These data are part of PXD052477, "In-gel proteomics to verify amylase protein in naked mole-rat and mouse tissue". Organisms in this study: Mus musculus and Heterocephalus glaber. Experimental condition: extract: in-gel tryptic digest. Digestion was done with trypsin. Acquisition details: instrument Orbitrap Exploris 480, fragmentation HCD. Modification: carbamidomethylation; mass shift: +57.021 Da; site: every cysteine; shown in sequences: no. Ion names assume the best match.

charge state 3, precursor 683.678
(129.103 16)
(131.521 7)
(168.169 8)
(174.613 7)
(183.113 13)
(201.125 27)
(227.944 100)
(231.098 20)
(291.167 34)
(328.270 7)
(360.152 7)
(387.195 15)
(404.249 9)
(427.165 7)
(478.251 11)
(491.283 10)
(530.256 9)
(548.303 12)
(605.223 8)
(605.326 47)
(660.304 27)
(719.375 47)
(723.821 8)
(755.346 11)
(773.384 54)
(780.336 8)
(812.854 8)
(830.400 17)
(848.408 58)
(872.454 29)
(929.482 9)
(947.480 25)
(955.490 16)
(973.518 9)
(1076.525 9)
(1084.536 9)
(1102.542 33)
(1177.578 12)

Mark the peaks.
m/z 291.167: y3 +GSK
m/z 404.249: y4 +L
m/z 491.283: y5 +S
m/z 548.303: y6 +G
m/z 605.326: y7 +G
m/z 719.375: y8 +N
m/z 848.408: y9 +E
m/z 947.480: y10 +V
m/z 1076.525: y11 +E
m/z 1177.578: y12 +T
m/z 660.304: b6
m/z 773.384: b7 +L
m/z 387.195: b7(2+)
m/z 872.454: b8 +V
m/z 1102.542: b10 +TE
m/z 129.103: y1-H2O
m/z 830.400: y9-H2O
m/z 929.482: y10-H2O
m/z 530.256: y11-NH3(2+)
m/z 955.490: b9-H2O
m/z 478.251: b9-H2O(2+)
m/z 1084.536: b10-H2O
m/z 183.113: VT-H2O internal
m/z 201.125: VT internal
m/z 231.098: TE internal

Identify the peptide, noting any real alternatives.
{"DKGPDFLVTEVENGGSLGSK": "very strong"}